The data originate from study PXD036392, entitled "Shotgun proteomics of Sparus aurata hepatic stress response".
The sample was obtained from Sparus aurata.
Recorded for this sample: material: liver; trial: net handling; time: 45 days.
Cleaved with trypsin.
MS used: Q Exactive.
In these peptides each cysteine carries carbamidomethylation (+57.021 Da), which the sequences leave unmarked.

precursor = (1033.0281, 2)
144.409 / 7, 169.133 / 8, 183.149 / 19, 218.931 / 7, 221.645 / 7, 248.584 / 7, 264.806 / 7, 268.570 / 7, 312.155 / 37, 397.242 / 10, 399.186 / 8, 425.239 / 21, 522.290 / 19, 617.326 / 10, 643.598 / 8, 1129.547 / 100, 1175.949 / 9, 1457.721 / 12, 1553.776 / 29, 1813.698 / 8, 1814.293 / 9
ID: DVSPLPVDIPQATDDQVQK
ID confidence: 60%
Lower-ranked matches: another sequence or form [40%]
Neutral mass: 2064.042 Da
Fragment ions: internal-PVD 312.16, internal-VSPL 397.24, b4 399.19, internal-LPVD 425.24, internal-PLPVD 522.29, y5 617.33, y10 1129.55, y14 1553.78